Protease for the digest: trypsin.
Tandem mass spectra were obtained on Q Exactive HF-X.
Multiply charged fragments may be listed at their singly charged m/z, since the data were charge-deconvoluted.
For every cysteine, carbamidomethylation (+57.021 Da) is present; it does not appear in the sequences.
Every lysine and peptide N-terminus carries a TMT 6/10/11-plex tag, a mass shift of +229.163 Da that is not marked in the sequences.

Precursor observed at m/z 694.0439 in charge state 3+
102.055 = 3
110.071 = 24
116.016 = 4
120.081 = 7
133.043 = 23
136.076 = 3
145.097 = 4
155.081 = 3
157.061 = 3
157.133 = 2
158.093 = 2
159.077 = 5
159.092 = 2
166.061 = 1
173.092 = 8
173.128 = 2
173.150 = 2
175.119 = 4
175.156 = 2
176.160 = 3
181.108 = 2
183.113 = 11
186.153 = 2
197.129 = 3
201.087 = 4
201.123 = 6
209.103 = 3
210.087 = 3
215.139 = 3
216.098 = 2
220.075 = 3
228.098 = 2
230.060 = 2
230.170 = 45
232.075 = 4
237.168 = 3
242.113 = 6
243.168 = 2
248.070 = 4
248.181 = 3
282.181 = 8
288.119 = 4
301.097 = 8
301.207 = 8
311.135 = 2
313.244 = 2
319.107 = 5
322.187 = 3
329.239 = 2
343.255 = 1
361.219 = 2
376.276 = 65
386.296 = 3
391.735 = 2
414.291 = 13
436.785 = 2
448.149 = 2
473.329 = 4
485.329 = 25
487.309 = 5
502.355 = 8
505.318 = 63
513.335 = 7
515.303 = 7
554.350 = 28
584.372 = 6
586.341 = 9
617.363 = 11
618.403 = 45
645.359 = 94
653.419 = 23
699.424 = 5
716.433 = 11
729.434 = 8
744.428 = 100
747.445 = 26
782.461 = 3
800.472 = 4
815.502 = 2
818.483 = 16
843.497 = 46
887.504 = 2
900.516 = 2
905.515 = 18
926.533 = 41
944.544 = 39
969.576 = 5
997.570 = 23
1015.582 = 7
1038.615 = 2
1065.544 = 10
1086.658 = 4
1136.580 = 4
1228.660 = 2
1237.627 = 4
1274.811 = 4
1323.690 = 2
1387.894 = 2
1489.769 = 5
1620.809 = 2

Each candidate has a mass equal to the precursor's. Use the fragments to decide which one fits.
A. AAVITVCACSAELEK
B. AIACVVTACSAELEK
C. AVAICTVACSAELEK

Answer: B

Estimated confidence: high
Annotation: y1 at 376.276, y2 at 505.318, y3 at 618.403, y4 at 747.445, y5 at 818.483, y6 at 905.515, y7 at 1065.544, y8 at 1136.580, y9 at 1237.627, b1 at 301.207, b2 at 414.291, b3 at 485.329, b4 at 645.359, b5 at 744.428, b6 at 843.497, b7 at 944.544, b8 at 1015.582, y2-H2O at 487.309, y4-H2O at 729.434, y5-H2O at 800.472, y6-H2O at 887.504, b7-H2O at 926.533, b8-H2O at 997.570, a2 at 386.296, a4 at 617.363, a5 at 716.433, a6 at 815.502, int TA-CO at 145.097, int TA-H2O at 155.081, int SA at 159.077, int TA at 173.092, int VT-CO at 173.128, int VT-H2O at 183.113, int AE at 201.087, int VT at 201.123, int CS-CO at 220.075, int CS-H2O at 230.060, int AC at 232.075, int CS at 248.070, int SAE at 288.119, int ACS-H2O at 301.097, int ACS at 319.107, int CSAE at 448.149, imm E at 102.055, imm C(cam) at 133.043, intact tag at 230.170